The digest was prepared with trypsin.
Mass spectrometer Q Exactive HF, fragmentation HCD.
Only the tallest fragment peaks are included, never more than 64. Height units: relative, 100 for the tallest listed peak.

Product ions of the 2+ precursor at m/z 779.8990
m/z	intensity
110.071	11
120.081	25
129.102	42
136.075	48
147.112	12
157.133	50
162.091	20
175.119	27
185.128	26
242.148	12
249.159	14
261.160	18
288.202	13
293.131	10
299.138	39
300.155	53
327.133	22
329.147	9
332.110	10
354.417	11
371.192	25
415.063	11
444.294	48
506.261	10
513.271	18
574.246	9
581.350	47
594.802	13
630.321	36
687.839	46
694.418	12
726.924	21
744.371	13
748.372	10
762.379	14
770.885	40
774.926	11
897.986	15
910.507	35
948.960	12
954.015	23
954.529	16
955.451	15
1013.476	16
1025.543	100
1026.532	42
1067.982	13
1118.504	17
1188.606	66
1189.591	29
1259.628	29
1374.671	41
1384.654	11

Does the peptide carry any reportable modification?
No, there is none to report.

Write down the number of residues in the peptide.
Length: 14 residues.

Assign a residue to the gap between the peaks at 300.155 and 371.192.
Here the gap is 71.037, a match for alanine (A) with its residue mass of 71.037.

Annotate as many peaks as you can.
175.12 y1 +R, 288.20 y2 +L, 444.29 y4 +GV, 581.35 y5 +H, 910.51 y8 +ESL, 1025.54 y9 +D, 513.27 y9(2+), 1188.61 y10 +Y, 594.80 y10(2+), 1259.63 y11 +A, 630.32 y11(2+), 1374.67 y12 +D, 687.84 y12(2+), 744.37 y13(2+) +L, 185.13 b2 +AL, 300.16 b3 +D, 371.19 b4 +A, 1384.65 b13, 157.13 a2, 770.89 p-H2O(2+), 332.11 int. DES, 110.07 immonium H, 136.08 immonium Y

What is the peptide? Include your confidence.
ALDAYDESLHGVLR (confident, 99%)

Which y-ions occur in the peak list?
y1, y2, y4, y5, y8, y9, y10, y11, y12 and y13.

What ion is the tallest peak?
m/z 1025.543 is y9: the last 9 residues (DESLHGVLR), charge 1+.

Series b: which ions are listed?
b2, b3, b4 and b13.